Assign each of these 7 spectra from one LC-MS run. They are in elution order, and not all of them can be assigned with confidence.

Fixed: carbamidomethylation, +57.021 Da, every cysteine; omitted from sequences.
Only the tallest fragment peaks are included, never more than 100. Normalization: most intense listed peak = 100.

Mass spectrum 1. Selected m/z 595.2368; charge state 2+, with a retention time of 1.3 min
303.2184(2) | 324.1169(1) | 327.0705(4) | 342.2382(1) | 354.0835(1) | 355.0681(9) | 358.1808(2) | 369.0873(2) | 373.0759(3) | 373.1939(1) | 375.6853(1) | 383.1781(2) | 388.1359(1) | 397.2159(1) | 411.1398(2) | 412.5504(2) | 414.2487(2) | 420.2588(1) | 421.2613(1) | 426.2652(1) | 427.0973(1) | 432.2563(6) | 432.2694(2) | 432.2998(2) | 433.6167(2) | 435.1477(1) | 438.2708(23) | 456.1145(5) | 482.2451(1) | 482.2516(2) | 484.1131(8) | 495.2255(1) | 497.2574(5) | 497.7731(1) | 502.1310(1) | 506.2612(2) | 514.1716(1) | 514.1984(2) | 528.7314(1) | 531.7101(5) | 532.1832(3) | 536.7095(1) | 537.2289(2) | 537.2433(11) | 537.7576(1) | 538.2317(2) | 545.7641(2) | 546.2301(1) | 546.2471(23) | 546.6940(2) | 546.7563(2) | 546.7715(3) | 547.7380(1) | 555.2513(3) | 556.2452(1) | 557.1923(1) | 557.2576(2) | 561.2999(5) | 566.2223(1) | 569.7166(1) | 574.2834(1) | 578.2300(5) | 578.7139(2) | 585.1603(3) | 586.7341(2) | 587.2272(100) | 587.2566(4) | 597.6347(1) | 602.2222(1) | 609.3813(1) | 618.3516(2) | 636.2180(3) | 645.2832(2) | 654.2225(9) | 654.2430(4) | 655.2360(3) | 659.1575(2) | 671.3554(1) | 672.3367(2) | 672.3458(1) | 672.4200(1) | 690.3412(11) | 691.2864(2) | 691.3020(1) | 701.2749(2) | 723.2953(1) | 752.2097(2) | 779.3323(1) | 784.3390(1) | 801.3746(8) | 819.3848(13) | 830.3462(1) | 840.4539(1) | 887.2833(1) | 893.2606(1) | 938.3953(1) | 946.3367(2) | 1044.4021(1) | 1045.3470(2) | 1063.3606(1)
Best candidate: SRS(ph)SSS(ph)PPPK
Match probability: 0.35
Not ruled out: S(ph)RSSSS(ph)PPPK 0.35
The site of the modification is ambiguous.
Fragment ions under the best match: 411.1398 b3; 420.2588 y4-H2O; 438.2708 y4; 546.2471 precursor-H3PO4^2; 586.7341 precursor-NH3^2; 587.2566 y5-H2O; 654.2225 b6-H3PO4; 752.2097 b6; 779.3323 y7; 946.3367 y8

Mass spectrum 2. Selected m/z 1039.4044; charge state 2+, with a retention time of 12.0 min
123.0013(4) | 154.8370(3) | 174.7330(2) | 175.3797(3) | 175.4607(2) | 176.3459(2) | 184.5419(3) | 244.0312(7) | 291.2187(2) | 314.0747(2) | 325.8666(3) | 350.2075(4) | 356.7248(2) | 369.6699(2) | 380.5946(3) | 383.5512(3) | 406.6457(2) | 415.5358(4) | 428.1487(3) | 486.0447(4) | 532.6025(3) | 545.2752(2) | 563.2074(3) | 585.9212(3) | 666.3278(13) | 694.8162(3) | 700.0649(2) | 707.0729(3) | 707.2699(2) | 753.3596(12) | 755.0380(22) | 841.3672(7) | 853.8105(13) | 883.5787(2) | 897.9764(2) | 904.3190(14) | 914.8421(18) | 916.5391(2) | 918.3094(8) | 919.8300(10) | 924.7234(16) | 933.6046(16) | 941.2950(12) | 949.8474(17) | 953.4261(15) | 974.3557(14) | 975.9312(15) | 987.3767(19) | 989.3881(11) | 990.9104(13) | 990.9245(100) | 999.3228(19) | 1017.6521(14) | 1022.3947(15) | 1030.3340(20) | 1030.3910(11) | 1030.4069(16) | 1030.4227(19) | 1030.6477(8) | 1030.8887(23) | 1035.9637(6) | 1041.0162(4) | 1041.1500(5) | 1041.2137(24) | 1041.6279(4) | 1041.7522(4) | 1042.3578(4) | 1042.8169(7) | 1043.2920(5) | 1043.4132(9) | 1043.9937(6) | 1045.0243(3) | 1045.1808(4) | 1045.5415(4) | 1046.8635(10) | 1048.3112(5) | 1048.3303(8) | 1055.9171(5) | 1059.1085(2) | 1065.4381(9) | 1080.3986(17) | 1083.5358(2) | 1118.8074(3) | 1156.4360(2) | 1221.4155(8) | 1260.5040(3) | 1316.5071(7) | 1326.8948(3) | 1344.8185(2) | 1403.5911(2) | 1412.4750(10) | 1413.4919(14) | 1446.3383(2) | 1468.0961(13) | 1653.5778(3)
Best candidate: HIVSNDSS(ph)DSDDESHEPK
Match probability: 0.40
Not ruled out: HIVSNDS(ph)SDSDDESHEPK 0.20
The site of the modification is ambiguous.
Fragment ions under the best match: 666.3278 b6; 753.3596 b7; 841.3672 y7; 1030.3910 precursor-H2O^2; 1030.8887 precursor-NH3^2; 1043.4132 y9; 1412.4750 y12

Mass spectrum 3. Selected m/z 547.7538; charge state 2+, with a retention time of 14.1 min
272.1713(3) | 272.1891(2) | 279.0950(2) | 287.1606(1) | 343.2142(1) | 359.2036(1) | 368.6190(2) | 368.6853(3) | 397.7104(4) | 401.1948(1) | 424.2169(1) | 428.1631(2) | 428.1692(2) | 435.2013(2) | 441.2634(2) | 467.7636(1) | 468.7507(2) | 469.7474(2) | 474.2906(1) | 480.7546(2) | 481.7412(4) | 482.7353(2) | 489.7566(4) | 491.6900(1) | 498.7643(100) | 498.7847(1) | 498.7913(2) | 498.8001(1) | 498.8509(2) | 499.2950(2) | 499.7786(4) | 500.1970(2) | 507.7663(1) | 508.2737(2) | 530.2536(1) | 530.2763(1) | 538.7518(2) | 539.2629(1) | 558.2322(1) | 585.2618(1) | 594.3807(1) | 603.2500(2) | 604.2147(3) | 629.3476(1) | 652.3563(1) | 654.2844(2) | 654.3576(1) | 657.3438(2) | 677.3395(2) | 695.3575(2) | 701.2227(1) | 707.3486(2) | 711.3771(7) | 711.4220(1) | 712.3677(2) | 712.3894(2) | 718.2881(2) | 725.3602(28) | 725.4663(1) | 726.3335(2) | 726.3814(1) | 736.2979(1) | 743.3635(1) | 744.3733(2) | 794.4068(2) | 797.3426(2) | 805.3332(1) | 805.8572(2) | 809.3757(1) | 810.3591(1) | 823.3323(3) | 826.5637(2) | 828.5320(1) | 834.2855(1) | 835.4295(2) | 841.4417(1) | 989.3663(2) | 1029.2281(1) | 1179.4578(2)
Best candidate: (ac)-S(ph)RPSSVSPR
Match probability: 0.45
Not ruled out: (ac)-SRPS(ph)SVSPR 0.25; (ac)-SRPSS(ph)VSPR 0.15
The site of the modification is ambiguous.
Fragment ions under the best match: 272.1713 y2; 359.2036 y3; 498.7643 precursor-H3PO4^2; 538.7518 precursor-H2O^2; 539.2629 b5-H3PO4; 711.3771 y7-H2O; 712.3677 y7-NH3; 718.2881 b6-H2O; 725.3602 b7-H3PO4; 736.2979 b6; 805.3332 b7-H2O; 823.3323 b7

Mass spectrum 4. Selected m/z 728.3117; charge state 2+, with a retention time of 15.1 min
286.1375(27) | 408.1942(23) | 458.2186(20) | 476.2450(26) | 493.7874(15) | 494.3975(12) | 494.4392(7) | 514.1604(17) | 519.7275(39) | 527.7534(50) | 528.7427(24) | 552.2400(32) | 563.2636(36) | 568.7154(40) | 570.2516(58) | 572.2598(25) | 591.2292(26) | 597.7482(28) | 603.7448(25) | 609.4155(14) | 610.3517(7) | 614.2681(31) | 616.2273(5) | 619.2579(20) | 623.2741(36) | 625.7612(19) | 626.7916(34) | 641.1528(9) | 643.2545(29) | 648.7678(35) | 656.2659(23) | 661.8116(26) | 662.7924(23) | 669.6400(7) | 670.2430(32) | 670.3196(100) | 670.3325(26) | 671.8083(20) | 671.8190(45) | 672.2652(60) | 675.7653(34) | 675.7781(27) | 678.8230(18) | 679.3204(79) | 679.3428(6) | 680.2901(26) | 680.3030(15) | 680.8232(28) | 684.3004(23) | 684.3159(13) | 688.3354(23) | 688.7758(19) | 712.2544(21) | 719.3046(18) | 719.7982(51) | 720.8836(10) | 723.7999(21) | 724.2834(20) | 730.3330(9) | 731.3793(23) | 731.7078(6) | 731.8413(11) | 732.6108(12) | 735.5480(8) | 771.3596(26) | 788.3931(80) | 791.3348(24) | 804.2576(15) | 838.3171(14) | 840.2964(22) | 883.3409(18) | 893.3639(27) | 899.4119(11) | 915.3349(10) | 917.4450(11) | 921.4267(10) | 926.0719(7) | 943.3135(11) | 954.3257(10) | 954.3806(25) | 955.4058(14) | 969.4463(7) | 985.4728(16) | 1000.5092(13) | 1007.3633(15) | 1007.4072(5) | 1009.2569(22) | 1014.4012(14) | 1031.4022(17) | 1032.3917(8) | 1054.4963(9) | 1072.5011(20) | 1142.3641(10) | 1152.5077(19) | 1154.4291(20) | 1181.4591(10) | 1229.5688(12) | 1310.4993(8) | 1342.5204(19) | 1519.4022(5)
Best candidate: IGDSS(ph)QGDNNLQK
Match probability: 0.80
Not ruled out: IGDS(ph)SQGDNNLQK 0.15
The site of the modification is ambiguous.
Fragment ions under the best match: 286.1375 b3; 570.2516 b6-H3PO4; 643.2545 y11^2; 679.3204 precursor-H3PO4^2; 719.3046 precursor-H2O^2; 719.7982 precursor-NH3^2; 731.3793 y6; 771.3596 y7-NH3; 788.3931 y7; 899.4119 y8-NH3; 954.3257 b9; 985.4728 y9-H3PO4; 1072.5011 y10-H3PO4; 1181.4591 b11; 1342.5204 y12

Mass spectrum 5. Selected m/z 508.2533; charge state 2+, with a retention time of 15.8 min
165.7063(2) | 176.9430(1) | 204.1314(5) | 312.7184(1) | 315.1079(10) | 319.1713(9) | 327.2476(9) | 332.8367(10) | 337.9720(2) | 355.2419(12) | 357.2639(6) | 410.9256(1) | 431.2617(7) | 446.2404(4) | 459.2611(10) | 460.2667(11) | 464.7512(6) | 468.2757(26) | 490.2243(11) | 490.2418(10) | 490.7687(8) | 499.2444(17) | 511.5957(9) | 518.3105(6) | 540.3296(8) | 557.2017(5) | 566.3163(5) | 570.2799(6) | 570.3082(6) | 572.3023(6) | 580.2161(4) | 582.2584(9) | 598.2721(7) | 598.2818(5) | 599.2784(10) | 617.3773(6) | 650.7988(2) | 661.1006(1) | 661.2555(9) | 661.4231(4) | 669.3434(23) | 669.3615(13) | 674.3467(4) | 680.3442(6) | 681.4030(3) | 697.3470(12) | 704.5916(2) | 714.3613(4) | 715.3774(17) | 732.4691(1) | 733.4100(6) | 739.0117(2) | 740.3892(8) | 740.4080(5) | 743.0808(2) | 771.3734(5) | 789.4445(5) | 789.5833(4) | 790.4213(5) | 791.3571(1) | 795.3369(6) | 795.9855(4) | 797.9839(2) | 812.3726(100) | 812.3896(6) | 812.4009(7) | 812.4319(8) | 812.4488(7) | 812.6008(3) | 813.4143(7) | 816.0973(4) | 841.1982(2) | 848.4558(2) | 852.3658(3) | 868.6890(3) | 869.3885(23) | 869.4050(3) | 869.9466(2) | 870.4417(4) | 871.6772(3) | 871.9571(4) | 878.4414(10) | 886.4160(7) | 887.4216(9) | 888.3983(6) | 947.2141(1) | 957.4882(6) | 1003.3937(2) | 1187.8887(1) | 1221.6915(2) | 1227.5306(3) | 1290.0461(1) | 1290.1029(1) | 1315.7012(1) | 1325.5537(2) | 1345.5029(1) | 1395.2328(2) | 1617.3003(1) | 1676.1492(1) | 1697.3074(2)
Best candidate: RVVY(ph)VDGK
Match probability: 0.95
Not ruled out: none close
Fragment ions: 204.1314 y2; 327.2476 a3; 355.2419 b3; 459.2611 precursor-H3PO4^2; 499.2444 precursor-H2O^2; 557.2017 VY(ph)VD internal; 570.2799 a4; 598.2721 b4; 661.2555 y5; 669.3434 a5; 697.3470 b5; 795.3369 b6-NH3; 812.3726 b6; 852.3658 b7-NH3; 869.3885 b7

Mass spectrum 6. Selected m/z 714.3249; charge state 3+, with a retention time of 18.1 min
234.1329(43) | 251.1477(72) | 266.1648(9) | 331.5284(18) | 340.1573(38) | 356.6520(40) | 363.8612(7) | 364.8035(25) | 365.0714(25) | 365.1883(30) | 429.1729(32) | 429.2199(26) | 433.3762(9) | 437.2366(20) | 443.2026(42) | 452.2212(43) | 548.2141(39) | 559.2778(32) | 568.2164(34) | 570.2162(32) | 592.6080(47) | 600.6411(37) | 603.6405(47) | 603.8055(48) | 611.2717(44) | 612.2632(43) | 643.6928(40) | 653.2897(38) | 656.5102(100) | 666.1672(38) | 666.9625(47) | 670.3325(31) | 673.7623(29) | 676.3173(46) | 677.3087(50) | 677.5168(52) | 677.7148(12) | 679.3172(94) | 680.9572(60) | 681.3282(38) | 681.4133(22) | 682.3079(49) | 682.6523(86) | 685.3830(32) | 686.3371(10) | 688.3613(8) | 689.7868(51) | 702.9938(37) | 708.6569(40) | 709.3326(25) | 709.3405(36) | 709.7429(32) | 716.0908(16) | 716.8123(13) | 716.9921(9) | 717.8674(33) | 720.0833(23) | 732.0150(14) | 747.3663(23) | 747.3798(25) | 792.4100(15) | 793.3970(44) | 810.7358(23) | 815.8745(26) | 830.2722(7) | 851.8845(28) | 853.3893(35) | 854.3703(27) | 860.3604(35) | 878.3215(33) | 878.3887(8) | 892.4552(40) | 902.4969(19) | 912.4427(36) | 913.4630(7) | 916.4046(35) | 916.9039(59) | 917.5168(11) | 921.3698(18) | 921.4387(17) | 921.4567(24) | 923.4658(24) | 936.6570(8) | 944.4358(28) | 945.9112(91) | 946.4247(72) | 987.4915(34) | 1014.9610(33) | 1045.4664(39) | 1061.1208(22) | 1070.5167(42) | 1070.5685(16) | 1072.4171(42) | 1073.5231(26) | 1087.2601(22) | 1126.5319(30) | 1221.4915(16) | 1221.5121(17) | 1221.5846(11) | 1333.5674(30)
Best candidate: IHNAENIQPGEQKY(ph)EYK
Match probability: 0.85
Not ruled out: none close
Fragment ions: 251.1477 b2; 340.1573 b6^2; 365.1883 b3; 452.2212 b8-NH3^2; 611.2717 y9^2; 679.3172 b6; 708.6569 precursor-NH3^3; 792.4100 b7; 851.8845 b14^2; 853.3893 y13^2; 916.4046 b15^2; 916.9039 b15^2+i; 921.3698 y6-NH3; 945.9112 y15^2; 1221.5121 y9

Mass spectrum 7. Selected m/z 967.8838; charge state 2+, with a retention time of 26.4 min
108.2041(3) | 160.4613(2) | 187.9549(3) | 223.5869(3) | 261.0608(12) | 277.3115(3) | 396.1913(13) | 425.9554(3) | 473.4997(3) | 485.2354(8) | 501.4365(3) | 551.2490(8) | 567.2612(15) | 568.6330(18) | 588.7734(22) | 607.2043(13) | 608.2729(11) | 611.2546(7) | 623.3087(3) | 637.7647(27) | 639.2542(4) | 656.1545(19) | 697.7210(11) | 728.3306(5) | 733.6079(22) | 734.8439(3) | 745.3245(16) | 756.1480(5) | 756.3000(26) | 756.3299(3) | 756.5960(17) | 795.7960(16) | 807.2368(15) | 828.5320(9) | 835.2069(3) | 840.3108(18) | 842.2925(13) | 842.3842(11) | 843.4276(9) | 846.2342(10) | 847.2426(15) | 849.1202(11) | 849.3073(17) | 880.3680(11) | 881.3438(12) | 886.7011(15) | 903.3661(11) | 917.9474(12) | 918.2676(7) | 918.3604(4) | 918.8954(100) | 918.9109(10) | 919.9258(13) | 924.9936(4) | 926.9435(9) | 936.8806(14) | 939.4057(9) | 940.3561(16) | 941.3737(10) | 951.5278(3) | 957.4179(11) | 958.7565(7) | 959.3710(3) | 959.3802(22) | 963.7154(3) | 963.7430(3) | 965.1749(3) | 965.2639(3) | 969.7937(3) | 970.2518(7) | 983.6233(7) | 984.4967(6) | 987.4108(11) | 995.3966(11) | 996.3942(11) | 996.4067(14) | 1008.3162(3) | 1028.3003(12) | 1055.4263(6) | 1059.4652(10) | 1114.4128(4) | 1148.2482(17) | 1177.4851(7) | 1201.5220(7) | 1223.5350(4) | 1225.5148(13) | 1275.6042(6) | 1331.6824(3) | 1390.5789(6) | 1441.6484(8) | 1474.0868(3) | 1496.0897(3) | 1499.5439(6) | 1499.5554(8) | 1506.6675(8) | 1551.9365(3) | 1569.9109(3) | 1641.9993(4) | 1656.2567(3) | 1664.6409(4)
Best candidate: AGSIS(ph)SEEVDGSQGNMMR
Match probability: 0.55
Not ruled out: AGSISS(ph)EEVDGSQGNMMR 0.25; AGS(ph)ISSEEVDGSQGNMMR 0.10
The site of the modification is ambiguous.
Fragment ions under the best match: 485.2354 b6-H3PO4; 551.2490 y4; 608.2729 y5; 842.3842 b9-H3PO4; 880.3680 y8; 918.8954 precursor-H3PO4^2; 940.3561 b9; 957.4179 b10-H3PO4; 959.3710 precursor-NH3^2; 995.3966 y9; 996.3942 y9+i; 1223.5350 y11

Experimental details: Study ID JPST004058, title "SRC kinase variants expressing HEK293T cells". Species of origin: Homo sapiens. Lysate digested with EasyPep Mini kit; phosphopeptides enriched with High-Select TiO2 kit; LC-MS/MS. Sample details: strain: HEK293T; material: cell lysate; extract: TiO2 phosphopeptide enrichment. Proteins were cut into peptides with trypsin.